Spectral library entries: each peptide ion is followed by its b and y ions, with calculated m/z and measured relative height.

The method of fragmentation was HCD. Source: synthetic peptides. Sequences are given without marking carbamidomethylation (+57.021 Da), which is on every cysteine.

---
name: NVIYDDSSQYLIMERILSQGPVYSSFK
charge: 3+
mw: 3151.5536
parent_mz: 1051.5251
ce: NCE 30
MZ: [147.113, 214.119, 294.181, 327.203, 381.213, 468.245, 605.293, 631.309, 805.930, 827.430, 871.451, 884.451, 927.993, 984.535, 1012.510, 1066.066, 1099.542, 1173.612, 1212.626, 1217.128, 1274.641, 1325.710, 1332.155, 1413.686, 1470.228, 1481.811]
y: [73, 999, 71, 483, 77, 114, 12, 148, 18, 70, 102, 124, 41, 52, 35, 44, 105, 51, 41, 85, 75, 20, 138, 131, 83, 20]
label: ["y1", "b2", "y2", "b3", "y3", "y4", "b5", "y5", "y14^2", "y7", "y15^2", "y8", "y16^2", "y17^2", "y9", "y18^2", "y10", "y20^2", "y11", "y21^2", "y22^2", "y12", "y23^2", "y24^2", "y25^2", "y13"]

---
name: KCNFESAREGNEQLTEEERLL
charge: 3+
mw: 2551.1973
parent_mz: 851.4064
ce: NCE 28
MZ: [289.133, 401.287, 403.176, 419.182, 445.235, 497.232, 530.330, 550.244, 561.753, 647.286, 659.372, 679.287, 711.807, 775.836, 788.415, 832.378, 858.432, 882.902, 889.463, 893.950, 937.466, 947.423, 993.457, 1001.987, 1011.945, 1075.522, 1130.605, 1132.543, 1212.558, 1430.712]
y: [178, 94, 32, 24, 21, 36, 223, 41, 36, 38, 136, 52, 143, 214, 124, 175, 72, 43, 410, 85, 322, 49, 44, 339, 71, 338, 87, 892, 999, 24]
label: ["b2", "y3", "b3", "b7^2", "y7^2", "b8^2", "y4", "b4", "b9^2", "b11^2", "y5", "b5", "b12^2", "b13^2", "y6", "b14^2", "y14^2", "b15^2", "y7", "y15^2", "y16^2", "b16^2", "b8", "y17^2", "b17^2", "y18^2", "y9", "y19^2", "y20^2", "y12"]

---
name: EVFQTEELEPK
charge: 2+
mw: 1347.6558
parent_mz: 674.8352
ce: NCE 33
MZ: [147.113, 229.118, 244.166, 373.208, 376.187, 486.292, 487.245, 560.780, 605.293, 615.335, 744.377, 845.425, 973.484, 1120.552]
y: [92, 368, 999, 107, 37, 144, 19, 27, 8, 155, 247, 856, 241, 368]
label: ["y1", "b2", "y2", "y3", "b3", "y4", "y8^2", "y9^2", "b5", "y5", "y6", "y7", "y8", "y9"]

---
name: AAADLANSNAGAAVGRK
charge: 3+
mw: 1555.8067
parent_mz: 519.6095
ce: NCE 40
MZ: [143.081, 147.113, 214.119, 265.674, 301.193, 329.146, 329.703, 360.235, 365.222, 422.243, 442.230, 459.304, 465.759, 522.781, 530.341, 558.299, 601.378, 614.841, 658.399, 672.355, 707.873, 729.437, 843.480, 930.512, 1044.554, 1115.592]
y: [999, 272, 154, 31, 35, 225, 48, 319, 43, 39, 65, 253, 127, 204, 376, 336, 186, 147, 787, 111, 71, 395, 277, 312, 205, 105]
label: ["b2", "y1", "b3", "y5^2", "y6^2", "b4", "y7^2", "y3", "y8^2", "y9^2", "b5", "y4", "y10^2", "y11^2", "y5", "y12^2", "y6", "y13^2", "y7", "y14^2", "y15^2", "y8", "y9", "y10", "y11", "y12"]

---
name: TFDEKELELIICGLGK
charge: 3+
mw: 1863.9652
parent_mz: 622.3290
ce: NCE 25
MZ: [147.113, 204.134, 249.123, 324.181, 364.150, 374.240, 380.723, 432.211, 437.265, 493.193, 496.732, 534.270, 553.274, 609.816, 621.288, 647.354, 686.897, 750.330, 751.418, 760.439, 808.932, 863.415, 873.523, 882.466, 992.457, 1002.565, 1105.541, 1218.625]
y: [54, 92, 180, 152, 50, 112, 127, 34, 92, 25, 143, 418, 256, 86, 30, 999, 21, 38, 73, 457, 724, 68, 171, 108, 399, 47, 451, 123]
label: ["y1", "y2", "b2", "y6^2", "b3", "y4", "y7^2", "b7^2", "y8^2", "b4", "b8^2", "y5", "b9^2", "b10^2", "b5", "y6", "y12^2", "b6", "y13^2", "y7", "y14^2", "b7", "y8", "y15^2", "b8", "y9", "b9", "b10"]

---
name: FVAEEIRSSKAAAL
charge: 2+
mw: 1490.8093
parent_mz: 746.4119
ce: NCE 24
MZ: [132.102, 203.139, 247.144, 274.176, 318.181, 345.213, 447.224, 458.782, 473.308, 523.304, 560.340, 574.309, 576.266, 587.825, 609.828, 623.344, 645.346, 647.372, 672.878, 680.865, 689.350, 803.473, 845.452, 916.557, 932.484, 1019.516, 1045.600, 1147.611, 1174.643, 1218.648, 1245.680, 1289.685]
y: [30, 136, 686, 41, 217, 96, 101, 13, 64, 34, 22, 123, 95, 53, 537, 341, 999, 50, 83, 843, 74, 82, 118, 103, 44, 130, 104, 161, 65, 62, 253, 21]
label: ["y1", "y2", "b2", "y3", "b3", "y4", "b4", "y9^2", "y5", "y10^2", "y6", "b10^2", "b5", "y11^2", "b11^2", "y12^2", "b12^2", "y7", "y13^2", "b13^2", "b6", "y8", "b7", "y9", "b8", "b9", "y10", "b10", "y11", "b11", "y12", "b12"]

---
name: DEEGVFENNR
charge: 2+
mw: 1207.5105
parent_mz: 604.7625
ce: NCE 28
MZ: [175.119, 245.077, 289.162, 340.162, 374.119, 389.696, 403.205, 418.206, 431.141, 482.728, 530.209, 532.247, 677.278, 679.316, 778.384, 806.320, 835.406, 964.448]
y: [17, 419, 27, 39, 113, 9, 136, 3, 235, 21, 75, 242, 9, 999, 123, 3, 443, 212]
label: ["y1", "b2", "y2", "y5^2", "b3", "y6^2", "y3", "y7^2", "b4", "y8^2", "b5", "y4", "b6", "y5", "y6", "b7", "y7", "y8"]

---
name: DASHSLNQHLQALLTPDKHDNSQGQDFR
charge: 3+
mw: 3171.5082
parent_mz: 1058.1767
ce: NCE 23
MZ: [175.119, 322.187, 411.162, 498.194, 602.260, 611.278, 616.294, 622.294, 651.813, 666.308, 708.355, 725.321, 764.897, 772.348, 815.421, 822.872, 853.380, 879.414, 921.461, 935.956, 951.428, 971.474, 985.508, 990.439, 1035.504, 1066.455, 1092.046, 1103.523, 1111.551, 1160.575, 1168.573, 1203.514, 1224.604, 1231.581, 1281.626, 1331.609, 1338.168, 1381.684, 1426.171, 1528.787, 1543.688, 1629.834, 1841.914]
y: [122, 999, 148, 164, 240, 136, 84, 75, 179, 392, 236, 88, 176, 504, 190, 283, 173, 151, 199, 74, 299, 132, 191, 178, 114, 146, 163, 103, 215, 285, 80, 181, 97, 88, 216, 72, 189, 425, 608, 124, 252, 77, 77]
label: ["y1", "y2", "b4", "b5", "y10^2", "b6", "b11^2", "y5", "b12^2", "y11^2", "b13^2", "b7", "b14^2", "y13^2", "b15^2", "y14^2", "b8", "y15^2", "b17^2", "y16^2", "y8", "y17^2", "b18^2", "b9", "y18^2", "y9", "y19^2", "b10", "b20^2", "y20^2", "b21^2", "y10", "y21^2", "b11", "y22^2", "y11", "y23^2", "y24^2", "b26^2", "b14", "y13", "b15", "b17"]

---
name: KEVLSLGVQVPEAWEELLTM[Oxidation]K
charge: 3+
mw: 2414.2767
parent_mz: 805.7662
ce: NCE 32
MZ: [147.113, 258.145, 294.148, 357.213, 364.221, 395.196, 413.755, 470.297, 508.280, 527.319, 557.329, 621.364, 670.413, 681.834, 727.435, 731.368, 750.407, 826.503, 879.449, 954.562, 1053.630, 1065.529, 1136.566, 1265.608, 1362.661]
y: [142, 170, 178, 147, 118, 466, 126, 189, 354, 104, 123, 187, 190, 837, 873, 164, 306, 648, 448, 979, 725, 292, 372, 103, 999]
label: ["y1", "b2", "y2", "b3", "b7^2", "y3", "b8^2", "b4", "y4", "b10^2", "b5", "y5", "b6", "y11^2", "b7", "y12^2", "y6", "b8", "y7", "b9", "b10", "y8", "y9", "y10", "y11"]

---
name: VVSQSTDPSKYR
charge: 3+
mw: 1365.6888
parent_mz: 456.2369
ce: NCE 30
MZ: [175.119, 199.144, 325.685, 338.182, 383.198, 433.722, 466.277, 477.238, 541.267, 553.309, 584.783, 634.318, 650.362, 765.389, 814.394, 866.437, 953.469]
y: [132, 262, 412, 68, 20, 37, 27, 265, 114, 90, 970, 203, 999, 168, 26, 207, 630]
label: ["y1", "b2", "y5^2", "y2", "y6^2", "y7^2", "y3", "y8^2", "y9^2", "y4", "y10^2", "y11^2", "y5", "y6", "b8", "y7", "y8"]

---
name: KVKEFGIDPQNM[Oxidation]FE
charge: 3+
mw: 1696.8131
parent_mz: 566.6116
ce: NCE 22
MZ: [148.060, 228.171, 295.129, 316.692, 345.203, 356.266, 401.745, 442.164, 459.258, 485.308, 507.785, 556.207, 571.814, 628.835, 632.377, 689.398, 702.353, 775.887, 781.319, 785.366, 802.482, 896.345, 917.509, 1142.620]
y: [493, 17, 641, 11, 4, 8, 69, 58, 321, 6, 6, 43, 150, 338, 9, 11, 999, 404, 61, 4, 23, 17, 54, 4]
label: ["y1", "b2", "y2", "b5^2", "b6^2", "b3", "b7^2", "y3", "b8^2", "b4", "b9^2", "y4", "b10^2", "b11^2", "b5", "b6", "b12^2", "b13^2", "y6", "y13^2", "b7", "y7", "b8", "b10"]